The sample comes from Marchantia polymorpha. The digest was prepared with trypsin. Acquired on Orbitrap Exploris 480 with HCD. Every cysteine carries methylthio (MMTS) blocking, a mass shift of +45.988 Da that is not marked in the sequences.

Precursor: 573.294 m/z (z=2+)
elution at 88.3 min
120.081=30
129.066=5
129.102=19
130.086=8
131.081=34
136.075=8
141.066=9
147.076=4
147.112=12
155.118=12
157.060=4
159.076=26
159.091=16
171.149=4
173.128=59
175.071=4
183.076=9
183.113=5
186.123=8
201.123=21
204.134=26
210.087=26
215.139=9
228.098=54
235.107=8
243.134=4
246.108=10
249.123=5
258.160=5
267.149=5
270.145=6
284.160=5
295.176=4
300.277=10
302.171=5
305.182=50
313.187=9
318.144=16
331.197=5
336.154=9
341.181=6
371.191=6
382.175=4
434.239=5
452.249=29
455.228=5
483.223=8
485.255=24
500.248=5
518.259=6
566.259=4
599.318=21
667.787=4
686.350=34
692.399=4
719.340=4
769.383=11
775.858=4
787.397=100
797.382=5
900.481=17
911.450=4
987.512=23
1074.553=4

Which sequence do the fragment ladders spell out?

The 2+ precursor at m/z 573.294 corresponds to a neutral mass of 1144.573 Da.

y fragments, read from the C-terminus, starting with one water and one proton (19.018):
y1 147.112: +128.094 = K
y2 204.134: +57.022 = G
y3 305.182: +101.048 = T
y4 452.249: +147.067 = F
y5 599.318: +147.069 = F
y6 686.350: +87.032 = S
y7 787.397: +101.047 = T
y8 900.481: +113.084 = L/I
y9 987.512: +87.031 = S
y10 1074.553: +87.041 = S
Subtract the last y ion from the whole peptide (MH+): 71.03 = A

With a proton (1.007) as the starting point, the b ladder from the N-terminus reads:
b2 159.076: +158.069 = a gap (could be A + S, or G + T, in either order)
b3 246.108: +87.032 = S

The matched peptide reads ASSITSFFTGK and has a calculated mass of 1144.576 Da. These steps cannot tell L from I.

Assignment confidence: 0.99
Identified fragments:
120.081: imm F
129.102: y1-H2O
130.086: y1-NH3
131.081: a2
141.066: b2-H2O
147.076: SS-CO internal
147.112: y1
157.060: SS-H2O internal
159.076: b2
173.128: SI-CO internal
175.071: SS internal
183.113: SI-H2O internal
186.123: y2-H2O
201.123: SI internal
204.134: y2
215.139: IT internal
228.098: b3-H2O
235.107: SF internal
246.108: b3
249.123: FT internal
284.160: SIT-H2O internal
302.171: SIT internal
305.182: y3
318.144: TSF-H2O internal
336.154: TSF internal
341.181: b4-H2O
382.175: SFF internal
434.239: y4-H2O
452.249: y4
483.223: TSFF internal
485.255: y9-H2O++
599.318: y5
686.350: y6
769.383: y7-H2O
787.397: y7
900.481: y8
987.512: y9
1074.553: y10